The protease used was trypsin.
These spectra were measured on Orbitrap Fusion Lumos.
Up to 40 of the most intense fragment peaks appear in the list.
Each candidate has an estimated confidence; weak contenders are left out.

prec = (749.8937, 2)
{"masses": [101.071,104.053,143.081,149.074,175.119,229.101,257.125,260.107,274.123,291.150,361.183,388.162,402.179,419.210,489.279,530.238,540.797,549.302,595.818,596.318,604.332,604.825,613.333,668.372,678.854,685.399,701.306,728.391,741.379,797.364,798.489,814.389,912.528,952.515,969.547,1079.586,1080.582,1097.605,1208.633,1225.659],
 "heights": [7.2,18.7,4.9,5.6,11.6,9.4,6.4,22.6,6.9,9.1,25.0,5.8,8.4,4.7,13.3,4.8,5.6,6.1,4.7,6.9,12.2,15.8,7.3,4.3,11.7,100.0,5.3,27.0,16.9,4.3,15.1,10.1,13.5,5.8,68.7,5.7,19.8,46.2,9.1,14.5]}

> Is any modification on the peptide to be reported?
No, none to report.

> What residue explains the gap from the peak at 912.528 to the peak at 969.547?
The spacing of 57.019 matches glycine (G), whose residue mass is 57.021.

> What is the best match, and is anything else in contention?
#1 AAMQQGNIPVKGER (almost certain)

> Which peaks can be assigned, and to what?
ion	m/z
y(1)	175.12
y(3)	361.18
y(4)	489.28
y(6)	685.40
y(7)	798.49
y(8)	912.53
y(9)	969.55
y(10)	1097.61
y(10)²⁺	549.30
y(11)	1225.66
y(11)²⁺	613.33
y(12)²⁺	678.85
b(2)	143.08
b(3)	274.12
b(4)	402.18
b(5)	530.24
b(7)	701.31
b(8)	814.39
y(6)-NH3	668.37
y(9)-NH3	952.52
y(10)-H2O	1079.59
y(10)-NH3	1080.58
y(10)-NH3²⁺	540.80
y(11)-NH3	1208.63
y(11)-H2O²⁺	604.33
y(11)-NH3²⁺	604.83
b(8)-NH3	797.36
precursor-NH3²⁺	741.38
internal QQ	257.13
internal MQ	260.11
internal MQQ	388.16
Q immonium	101.07
M immonium	104.05

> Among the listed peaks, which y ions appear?
y1, y3, y4, y6, y7, y8, y9, y10, y11 and y12.

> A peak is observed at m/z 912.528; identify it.
The annotation at m/z 912.528 is y(8), which stands for the last 8 residues (NIPVKGER), charge 1+.